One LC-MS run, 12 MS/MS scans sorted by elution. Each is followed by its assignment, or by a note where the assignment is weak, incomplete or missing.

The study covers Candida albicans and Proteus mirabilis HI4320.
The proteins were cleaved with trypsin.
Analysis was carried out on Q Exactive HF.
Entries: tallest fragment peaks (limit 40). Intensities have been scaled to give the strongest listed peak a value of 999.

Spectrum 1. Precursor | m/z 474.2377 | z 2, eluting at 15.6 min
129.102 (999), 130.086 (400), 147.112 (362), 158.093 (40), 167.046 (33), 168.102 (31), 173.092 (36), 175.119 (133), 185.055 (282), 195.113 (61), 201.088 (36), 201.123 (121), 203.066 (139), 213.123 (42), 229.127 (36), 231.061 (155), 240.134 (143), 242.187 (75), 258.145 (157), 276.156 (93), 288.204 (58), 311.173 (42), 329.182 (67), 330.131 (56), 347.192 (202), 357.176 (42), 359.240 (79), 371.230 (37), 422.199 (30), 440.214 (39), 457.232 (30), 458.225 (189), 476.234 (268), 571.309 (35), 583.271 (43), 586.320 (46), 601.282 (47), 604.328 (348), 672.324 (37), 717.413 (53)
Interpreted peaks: 147.112 y1 | 276.156 y2 | 347.192 y3 | 476.234 y4 | 604.328 y5 | 717.413 y6 | 231.061 b2 | 601.282 b5 | 672.324 b6 | 129.102 y1-H2O | 130.086 y1-NH3 | 258.145 y2-H2O | 329.182 y3-H2O | 458.225 y4-H2O | 586.320 y5-H2O | 583.271 b5-H2O | 203.066 a2 | 173.092 int EA-CO | 201.088 int EA | 242.187 int IK | 330.131 int EAE | 371.230 int IKE
Possible sequences: {"DDIKEAEK": 0.99}
Chemical formula: C39H66N10O17
Intensity explained: 75%
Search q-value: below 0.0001
Measured neutral mass: 946.461 Da
Order taken from the database: none

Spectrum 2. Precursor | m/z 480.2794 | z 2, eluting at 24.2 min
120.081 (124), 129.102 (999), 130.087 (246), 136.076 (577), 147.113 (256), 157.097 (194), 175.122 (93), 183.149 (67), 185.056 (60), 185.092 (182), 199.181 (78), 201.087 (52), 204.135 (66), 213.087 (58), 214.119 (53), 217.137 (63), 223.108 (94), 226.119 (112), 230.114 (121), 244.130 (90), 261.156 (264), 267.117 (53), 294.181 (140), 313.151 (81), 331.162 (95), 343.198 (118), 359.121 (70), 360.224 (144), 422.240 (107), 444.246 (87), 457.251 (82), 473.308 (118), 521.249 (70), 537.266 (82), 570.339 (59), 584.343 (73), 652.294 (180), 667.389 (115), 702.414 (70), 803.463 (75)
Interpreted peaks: 147.113 y1 | 261.156 y2 | 360.224 y3 | 473.308 y4 | 702.414 y6 | 803.463 y7 | 157.097 b2 | 130.087 y1-NH3 | 244.130 y2-NH3 | 343.198 y3-NH3 | 584.343 y5-NH3 | 129.102 a2 | 214.119 int VN | 230.114 int TQ | 313.151 int TTQ-H2O | 331.162 int TTQ | 444.246 int TTQL
Possible sequences: {"GVTTQLVNK": 0.99}
Chemical formula: C41H74N12O14
Intensity explained: 54%
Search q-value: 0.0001
Measured neutral mass: 958.544 Da
Order taken from the database: G1-V2, T4-Q5

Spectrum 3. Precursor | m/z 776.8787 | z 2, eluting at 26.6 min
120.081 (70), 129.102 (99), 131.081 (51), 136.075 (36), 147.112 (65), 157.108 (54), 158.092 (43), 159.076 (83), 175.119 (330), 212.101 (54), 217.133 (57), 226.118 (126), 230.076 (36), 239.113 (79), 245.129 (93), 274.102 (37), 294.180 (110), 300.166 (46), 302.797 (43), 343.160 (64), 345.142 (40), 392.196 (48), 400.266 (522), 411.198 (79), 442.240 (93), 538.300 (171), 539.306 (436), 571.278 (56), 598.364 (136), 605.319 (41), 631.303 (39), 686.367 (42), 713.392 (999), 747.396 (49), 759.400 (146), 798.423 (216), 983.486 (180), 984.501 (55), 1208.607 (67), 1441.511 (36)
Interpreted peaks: 175.119 y1 | 400.266 y3 | 798.423 y6 | 1208.607 y10 | 159.076 b2 | 345.142 b4 | 157.108 y1-H2O | 158.092 y1-NH3 | 212.101 b3-H2O | 131.081 a2 | 274.102 int SAD | 411.198 int PQGQ
Possible sequences: {"ASADPQGQPWDPKR": 0.90}
Chemical formula: C67H101N21O22
Intensity explained: 31%
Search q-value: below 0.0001
Measured neutral mass: 1551.743 Da
Order taken from the database: A1-S2, A3-D4, P5-Q8, P9-D11, P12-K13

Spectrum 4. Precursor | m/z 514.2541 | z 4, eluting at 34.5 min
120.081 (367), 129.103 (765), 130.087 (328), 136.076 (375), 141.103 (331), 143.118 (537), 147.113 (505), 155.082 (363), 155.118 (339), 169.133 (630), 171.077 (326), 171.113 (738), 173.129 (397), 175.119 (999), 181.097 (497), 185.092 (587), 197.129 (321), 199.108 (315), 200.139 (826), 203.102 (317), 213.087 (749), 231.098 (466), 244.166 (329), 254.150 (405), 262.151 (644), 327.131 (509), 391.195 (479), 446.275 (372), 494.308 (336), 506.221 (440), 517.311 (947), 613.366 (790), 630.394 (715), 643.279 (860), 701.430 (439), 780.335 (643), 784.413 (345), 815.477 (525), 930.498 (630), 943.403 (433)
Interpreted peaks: 175.119 y1 | 262.151 y2 | 391.195 y3 | 506.221 y4 | 643.279 y5 | 780.335 y6 | 943.403 y7 | 171.113 b2 | 254.150 b3-H2O | 143.118 a2 | 244.166 a3 | 136.076 imm(Y)
Possible sequences: {"VATEIATPTVQYHHDESR": 0.90}
Chemical formula: C88H136N26O31
Intensity explained: 33%
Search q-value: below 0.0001
Measured neutral mass: 2052.987 Da
Order taken from the database: V1-A2, T3-Q11

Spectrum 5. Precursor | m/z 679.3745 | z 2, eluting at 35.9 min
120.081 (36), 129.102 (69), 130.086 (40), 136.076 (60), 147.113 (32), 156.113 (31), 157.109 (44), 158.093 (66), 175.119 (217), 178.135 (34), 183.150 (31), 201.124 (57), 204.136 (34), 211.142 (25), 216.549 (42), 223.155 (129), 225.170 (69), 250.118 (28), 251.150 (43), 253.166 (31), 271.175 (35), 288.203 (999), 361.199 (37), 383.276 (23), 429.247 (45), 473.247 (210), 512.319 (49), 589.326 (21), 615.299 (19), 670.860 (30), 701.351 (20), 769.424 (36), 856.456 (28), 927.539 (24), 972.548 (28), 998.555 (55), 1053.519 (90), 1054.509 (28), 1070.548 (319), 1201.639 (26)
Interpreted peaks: 175.119 y1 | 288.203 y2 | 589.326 y5 | 1201.639 y10 | 383.276 b3 | 512.319 b4 | 769.424 b6 | 856.456 b7 | 1070.548 b9 | 157.109 y1-H2O | 158.093 y1-NH3 | 271.175 y2-NH3 | 701.351 y6-NH3 | 253.166 b2-NH3 | 1053.519 b9-NH3 | 670.860 prec-NH3²⁺
Possible sequences: {"RIIEQESVDLR": 0.99}
Chemical formula: C57H100N18O20
Intensity explained: 63%
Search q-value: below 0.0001
Measured neutral mass: 1356.734 Da
Order taken from the database: Q5-E6, V8-D9

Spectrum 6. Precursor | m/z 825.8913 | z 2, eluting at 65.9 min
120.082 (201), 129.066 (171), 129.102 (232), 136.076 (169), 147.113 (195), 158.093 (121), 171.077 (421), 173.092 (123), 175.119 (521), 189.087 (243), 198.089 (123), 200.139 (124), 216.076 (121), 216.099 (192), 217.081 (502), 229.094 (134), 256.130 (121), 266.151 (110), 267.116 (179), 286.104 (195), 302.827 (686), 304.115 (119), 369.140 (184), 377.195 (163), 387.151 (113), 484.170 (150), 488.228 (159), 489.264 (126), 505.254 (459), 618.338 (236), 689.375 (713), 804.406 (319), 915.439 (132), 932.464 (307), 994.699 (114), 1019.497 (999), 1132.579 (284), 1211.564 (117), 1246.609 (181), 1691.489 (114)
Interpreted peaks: 175.119 y1 | 377.195 y3 | 505.254 y4 | 618.338 y5 | 689.375 y6 | 804.406 y7 | 932.464 y8 | 1019.497 y9 | 1132.579 y10 | 1246.609 y11 | 217.081 b2 | 304.115 b3 | 158.093 y1-NH3 | 488.228 y4-NH3 | 915.439 y8-NH3 | 286.104 b3-H2O | 387.151 b4-H2O | 189.087 a2 | 198.089 int TN-H2O | 216.099 int TN
Possible sequences: {"TDSTNLSQDAIQMAR": 0.99}
Chemical formula: C65H111N21O27S
Intensity explained: 62%
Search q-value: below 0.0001
Measured neutral mass: 1649.768 Da
Order taken from the database: T1-D2, M13-A14

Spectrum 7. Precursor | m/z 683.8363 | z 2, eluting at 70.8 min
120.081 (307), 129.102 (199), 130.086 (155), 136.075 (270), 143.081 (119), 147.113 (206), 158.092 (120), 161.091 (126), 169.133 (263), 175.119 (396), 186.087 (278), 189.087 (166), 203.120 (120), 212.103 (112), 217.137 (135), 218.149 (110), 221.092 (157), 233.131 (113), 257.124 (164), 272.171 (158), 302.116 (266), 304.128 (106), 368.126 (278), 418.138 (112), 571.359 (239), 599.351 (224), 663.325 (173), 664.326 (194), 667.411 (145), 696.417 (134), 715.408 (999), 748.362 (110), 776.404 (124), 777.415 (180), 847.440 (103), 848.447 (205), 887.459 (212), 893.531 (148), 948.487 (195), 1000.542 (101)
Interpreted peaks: 147.113 y1 | 218.149 y2 | 748.362 y6 | 948.487 y8 | 189.087 b2 | 129.102 y1-H2O | 130.086 y1-NH3 | 302.116 b3-H2O | 161.091 a2
Possible sequences: {"TSMVSLC(+57.02)EQLAK": 0.90}
Chemical formula: C56H99N15O20S2
Intensity explained: 19%
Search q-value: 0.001
Measured neutral mass: 1365.658 Da
Order taken from the database: T1-S2, M3-V4, S5-L6, C7-L10
Likely interfering peptide: ANADFAIMSGGGVR (2+), giving 175.119 y1 | 186.087 b2 | 257.124 b3 | 663.325 y7 | 776.404 y8 | 847.440 y9

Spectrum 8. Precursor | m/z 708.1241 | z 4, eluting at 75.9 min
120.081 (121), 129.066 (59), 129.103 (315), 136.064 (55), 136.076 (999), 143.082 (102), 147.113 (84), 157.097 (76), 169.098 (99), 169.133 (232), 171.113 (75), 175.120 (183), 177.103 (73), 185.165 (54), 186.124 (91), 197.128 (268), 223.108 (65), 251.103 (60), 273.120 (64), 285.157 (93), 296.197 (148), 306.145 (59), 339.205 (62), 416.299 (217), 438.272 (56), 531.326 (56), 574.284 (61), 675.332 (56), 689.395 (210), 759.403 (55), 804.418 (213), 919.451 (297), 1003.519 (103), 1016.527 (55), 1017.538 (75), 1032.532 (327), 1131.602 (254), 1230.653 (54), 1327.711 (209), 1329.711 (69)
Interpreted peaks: 175.120 y1 | 416.299 y3 | 531.326 y4 | 689.395 y6 | 804.418 y7 | 919.451 y8 | 1032.532 y9 | 1131.602 y10 | 143.082 b2 | 306.145 b3 | 1003.519 b11 | 1230.653 b14 | 129.066 int GA | 129.103 int GV-CO | 157.097 int GV | 169.098 int PA | 169.133 int PV-CO | 171.113 int IG | 186.124 int GK | 197.128 int PV | 223.108 int YS-CO | 251.103 int YS | 273.120 int GNT | 285.157 int GVGA | 296.197 int PVV | 339.205 int PAIG | 438.272 int PAIGV | 136.076 imm(Y)
Possible sequences: {"AAYSSGKPAIGVGAGNTPVVIDDSADIKR": 0.90}
Chemical formula: C122H201N35O42
Intensity explained: 83%
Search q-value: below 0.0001
Measured neutral mass: 2828.467 Da
Order taken from the database: S4-G11, V12-A14, G15-V19, S24-A25, I27-K28

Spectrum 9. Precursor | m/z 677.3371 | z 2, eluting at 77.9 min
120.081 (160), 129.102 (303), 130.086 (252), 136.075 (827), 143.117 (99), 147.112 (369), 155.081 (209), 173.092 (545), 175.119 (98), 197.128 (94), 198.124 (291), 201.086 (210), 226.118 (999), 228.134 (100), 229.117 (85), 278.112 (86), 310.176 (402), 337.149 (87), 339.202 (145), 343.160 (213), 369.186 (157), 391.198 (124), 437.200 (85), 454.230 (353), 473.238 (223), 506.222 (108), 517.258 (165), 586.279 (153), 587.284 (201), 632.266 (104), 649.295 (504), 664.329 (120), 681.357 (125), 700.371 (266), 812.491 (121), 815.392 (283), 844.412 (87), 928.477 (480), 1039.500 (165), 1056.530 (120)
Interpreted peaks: 147.112 y1 | 310.176 y2 | 473.238 y3 | 587.284 y4 | 700.371 y5 | 815.392 y6 | 928.477 y7 | 1056.530 y8 | 201.086 b2 | 129.102 y1-H2O | 130.086 y1-NH3 | 1039.500 y8-NH3 | 173.092 a2 | 198.124 int PQ-CO | 226.118 int PQ | 228.134 int LN | 229.117 int LD | 278.112 int NY | 339.202 int PQL | 343.160 int DLN | 391.198 int LNY | 454.230 int PQLD | 506.222 int DLNY | 681.357 int PQLDLN | 136.075 imm(Y)
Possible sequences: {"AEPQLDLNYYK": 0.99}
Chemical formula: C62H92N14O20
Intensity explained: 76%
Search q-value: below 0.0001
Measured neutral mass: 1352.660 Da
Order taken from the database: A1-E2

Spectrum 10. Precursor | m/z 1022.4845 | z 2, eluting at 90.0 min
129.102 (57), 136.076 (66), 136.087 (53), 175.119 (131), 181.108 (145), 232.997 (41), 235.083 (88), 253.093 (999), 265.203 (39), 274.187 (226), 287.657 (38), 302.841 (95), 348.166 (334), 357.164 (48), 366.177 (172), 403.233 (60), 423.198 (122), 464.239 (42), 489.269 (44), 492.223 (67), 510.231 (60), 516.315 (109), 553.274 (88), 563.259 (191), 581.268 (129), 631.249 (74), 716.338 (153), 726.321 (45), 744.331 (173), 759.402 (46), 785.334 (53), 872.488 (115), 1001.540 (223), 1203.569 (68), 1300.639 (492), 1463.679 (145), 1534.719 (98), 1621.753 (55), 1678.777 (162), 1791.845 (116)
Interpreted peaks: 175.119 y1 | 274.187 y2 | 403.233 y3 | 516.315 y4 | 759.402 y6 | 872.488 y7 | 1001.540 y8 | 1203.569 y10 | 1300.639 y11 | 1534.719 y13 | 1621.753 y14 | 1678.777 y15 | 253.093 b2 | 366.177 b3 | 423.198 b4 | 510.231 b5 | 581.268 b6 | 744.331 b7 | 235.083 b2-H2O | 348.166 b3-H2O | 492.223 b5-H2O | 563.259 b6-H2O | 726.321 b7-H2O | 553.274 a6 | 716.338 a7 | 136.076 imm(Y)
Possible sequences: {"HDIGSAYPSDELNEIEVR": 0.99}
Chemical formula: C87H134N24O33
Intensity explained: 82%
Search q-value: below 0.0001
Measured neutral mass: 2042.954 Da
Order taken from the database: H1-D2, S9-D10, N13-E14

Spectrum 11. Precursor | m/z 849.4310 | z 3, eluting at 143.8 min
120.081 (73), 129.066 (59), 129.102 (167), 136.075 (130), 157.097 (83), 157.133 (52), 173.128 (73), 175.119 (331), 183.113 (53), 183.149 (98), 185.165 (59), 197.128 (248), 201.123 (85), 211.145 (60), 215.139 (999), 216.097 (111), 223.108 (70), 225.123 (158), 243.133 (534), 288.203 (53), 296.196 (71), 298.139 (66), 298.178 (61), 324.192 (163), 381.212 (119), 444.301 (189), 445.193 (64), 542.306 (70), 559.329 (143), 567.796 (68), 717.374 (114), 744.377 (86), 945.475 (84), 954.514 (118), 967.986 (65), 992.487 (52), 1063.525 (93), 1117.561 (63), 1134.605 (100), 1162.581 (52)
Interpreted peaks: 175.119 y1 | 444.301 y3 | 559.329 y4 | 567.796 y9²⁺ | 243.133 b2 | 542.306 y4-NH3 | 1117.561 y9-NH3 | 225.123 b2-H2O | 324.192 b3-H2O | 381.212 b4-H2O | 215.139 a2 | 129.102 int VG-CO | 157.097 int VG | 173.128 int SL-CO | 183.113 int SL-H2O | 201.123 int SL | 298.178 int PTV | 445.193 int DSLE | 136.075 imm(Y)
Possible sequences: {"ELVGVDSLELQNDYPTVDDLRR": 0.60}
Measured neutral mass: 2545.271 Da

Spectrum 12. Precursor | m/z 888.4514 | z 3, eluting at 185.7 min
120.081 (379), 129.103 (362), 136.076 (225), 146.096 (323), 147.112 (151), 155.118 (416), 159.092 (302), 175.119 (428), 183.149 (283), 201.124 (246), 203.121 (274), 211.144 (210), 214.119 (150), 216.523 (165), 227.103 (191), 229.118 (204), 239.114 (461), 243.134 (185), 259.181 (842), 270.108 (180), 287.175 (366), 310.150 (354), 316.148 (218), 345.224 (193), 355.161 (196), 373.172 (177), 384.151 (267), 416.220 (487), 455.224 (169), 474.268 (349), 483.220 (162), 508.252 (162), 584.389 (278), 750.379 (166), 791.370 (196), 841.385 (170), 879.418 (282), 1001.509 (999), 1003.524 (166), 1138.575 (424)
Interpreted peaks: 175.119 y1 | 345.224 y3 | 474.268 y4 | 791.370 y7 | 1001.509 y9 | 1138.575 y10 | 203.121 a2 | 270.108 int PGD | 384.151 int PGDN | 483.220 int PGDNV
Possible sequences: {"VMPGDNVNMIVELIHPIAMDEGLR": 0.90}
Chemical formula: C115H191N31O35S3
Intensity explained: 30%
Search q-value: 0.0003
Measured neutral mass: 2662.332 Da
Order taken from the database: V1-I14, P16-I17, A18-D20, G22-L23